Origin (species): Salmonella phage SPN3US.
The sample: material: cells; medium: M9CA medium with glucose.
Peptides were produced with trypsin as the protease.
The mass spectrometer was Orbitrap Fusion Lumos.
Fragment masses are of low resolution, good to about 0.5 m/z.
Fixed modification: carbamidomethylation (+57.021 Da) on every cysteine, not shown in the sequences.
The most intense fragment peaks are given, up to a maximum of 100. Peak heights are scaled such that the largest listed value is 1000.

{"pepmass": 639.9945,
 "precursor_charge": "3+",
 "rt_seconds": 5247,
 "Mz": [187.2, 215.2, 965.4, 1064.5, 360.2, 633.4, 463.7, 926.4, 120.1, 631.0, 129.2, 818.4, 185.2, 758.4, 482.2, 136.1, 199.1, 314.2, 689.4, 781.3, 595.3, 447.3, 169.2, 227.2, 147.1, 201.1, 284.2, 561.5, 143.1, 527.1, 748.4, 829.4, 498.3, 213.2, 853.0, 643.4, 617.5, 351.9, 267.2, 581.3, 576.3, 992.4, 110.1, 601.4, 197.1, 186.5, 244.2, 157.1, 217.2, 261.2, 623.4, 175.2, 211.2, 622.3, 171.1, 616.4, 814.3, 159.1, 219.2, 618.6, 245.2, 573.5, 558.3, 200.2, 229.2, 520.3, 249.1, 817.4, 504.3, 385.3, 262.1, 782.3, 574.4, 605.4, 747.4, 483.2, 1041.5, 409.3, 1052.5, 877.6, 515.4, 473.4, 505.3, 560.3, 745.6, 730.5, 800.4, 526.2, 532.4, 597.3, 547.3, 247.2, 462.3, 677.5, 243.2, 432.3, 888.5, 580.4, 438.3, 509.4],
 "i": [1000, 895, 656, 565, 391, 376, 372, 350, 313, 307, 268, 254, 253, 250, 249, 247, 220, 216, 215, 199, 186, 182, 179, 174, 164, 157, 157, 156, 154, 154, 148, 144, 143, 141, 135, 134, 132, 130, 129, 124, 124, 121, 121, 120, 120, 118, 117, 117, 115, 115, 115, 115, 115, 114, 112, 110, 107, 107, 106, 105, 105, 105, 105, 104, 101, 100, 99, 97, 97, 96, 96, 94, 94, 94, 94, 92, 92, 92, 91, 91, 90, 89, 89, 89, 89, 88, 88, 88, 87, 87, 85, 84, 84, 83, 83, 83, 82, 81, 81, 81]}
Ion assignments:
120.1  immonium F
136.1  immonium Y
147.1  y_1+
244.2  y_2-H2O+
262.1  y_2+
463.7  y_8++
482.2  y_4+
483.2  y_4+ isotope
520.3  b_4+
595.3  y_5+
633.4  b_5+
643.4  y_11++
730.5  b_6+
758.4  y_6+
829.4  y_7+
877.6  b_7+ or b_15-H2O++
926.4  y_8+
1041.5  y_9+
Proposed peptides:
  YKDLLPFDPAYIGYDK (0.99)
Theoretical neutral mass: 1916.9560 Da
Precursor error: +2.9 ppm
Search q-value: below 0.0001
Protein match: Putative virion structural protein 25 (SPN3US_0258, G5DF01)
Neutral mass: 1916.962 Da
Residues whose order the peaks leave open: Y1-L4, G13-Y14